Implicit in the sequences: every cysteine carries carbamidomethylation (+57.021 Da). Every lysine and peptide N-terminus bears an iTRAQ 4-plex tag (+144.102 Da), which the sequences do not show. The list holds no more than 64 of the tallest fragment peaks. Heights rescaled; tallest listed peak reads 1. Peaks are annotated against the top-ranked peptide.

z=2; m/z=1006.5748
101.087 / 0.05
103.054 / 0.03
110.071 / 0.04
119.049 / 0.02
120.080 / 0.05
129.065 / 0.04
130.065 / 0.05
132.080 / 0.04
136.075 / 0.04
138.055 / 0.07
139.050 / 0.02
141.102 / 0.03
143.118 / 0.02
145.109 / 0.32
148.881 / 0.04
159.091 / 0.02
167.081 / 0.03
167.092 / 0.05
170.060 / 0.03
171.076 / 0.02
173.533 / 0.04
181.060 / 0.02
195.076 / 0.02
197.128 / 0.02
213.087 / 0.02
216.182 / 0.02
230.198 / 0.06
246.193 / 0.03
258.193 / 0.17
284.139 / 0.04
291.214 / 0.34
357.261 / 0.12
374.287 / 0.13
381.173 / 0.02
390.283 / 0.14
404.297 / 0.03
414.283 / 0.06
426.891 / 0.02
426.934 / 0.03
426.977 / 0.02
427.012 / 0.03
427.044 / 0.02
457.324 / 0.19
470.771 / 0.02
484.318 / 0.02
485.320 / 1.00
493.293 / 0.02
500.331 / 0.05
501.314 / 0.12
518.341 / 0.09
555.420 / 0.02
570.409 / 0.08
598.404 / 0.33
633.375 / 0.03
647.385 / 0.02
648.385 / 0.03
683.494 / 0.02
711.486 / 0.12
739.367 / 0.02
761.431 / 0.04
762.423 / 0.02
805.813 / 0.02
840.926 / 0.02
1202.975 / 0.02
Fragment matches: 145.109 is cleaved tag, 159.091 is imm. W, 230.198 is a1, 258.193 is b1, 284.139 is internal PW, 291.214 is y1, 357.261 is b2, 390.283 is y2, 457.324 is a3, 485.320 is b3, 500.331 is y3-H2O, 501.314 is y3-NH3, 518.341 is y3, 570.409 is a4, 598.404 is b4, 647.385 is y4, 683.494 is a5, 711.486 is b5, 761.431 is y5
Peptide call: IVQILPWEQNEQVK
Estimated confidence: confident, 99%
Alternative assignments: -
Theoretical neutral mass: 2011.1346 Da | Precursor mass error: +0.2 ppm | Bonds covered: 10 of 13 | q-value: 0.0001 | Protein match: Apolipoprotein B-100 (APOB, P04114) | Location: 577-590 | Species: Homo sapiens | Measured neutral mass: 2011.135 Da | Order taken from the database: P6-Q9

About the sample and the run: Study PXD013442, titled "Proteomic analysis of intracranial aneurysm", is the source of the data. organism=Homo sapiens. Recorded for this sample: material: brain vessel tissue; groups in itraq mix: control and three intracranial aneurysm subgroups (pooled). Proteins were subjected to digestion with trypsin. Instrument used: LTQ Orbitrap. Fragmentation used: HCD.